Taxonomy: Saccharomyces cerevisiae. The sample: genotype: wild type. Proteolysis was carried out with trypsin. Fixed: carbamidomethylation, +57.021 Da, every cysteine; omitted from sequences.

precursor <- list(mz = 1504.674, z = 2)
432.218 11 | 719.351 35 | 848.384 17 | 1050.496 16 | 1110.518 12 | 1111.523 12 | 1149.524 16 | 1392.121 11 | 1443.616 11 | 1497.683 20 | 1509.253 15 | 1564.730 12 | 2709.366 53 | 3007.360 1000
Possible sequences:
1. QVTLTCM[Oxidation]VTDFMPEDIYVEWTNNGK at M+1 0.90
Calculated mass: 3006.3449 Da
Backbone bonds with an ion: 6 of 24
Measured neutral mass: 3007.333 Da (M+1 peak)
Residues the ladder does not order: Q1-T9, D10-M12, P13-I16, Y17-V18, W20-T21, N22-K25
Peak assignments: 432.218 y4; 719.351 y6; 848.384 y7; 1050.496 b9; 1110.518 y9; 1111.523 y9+i; 1443.616 b12; 1564.730 y13; 3007.360 p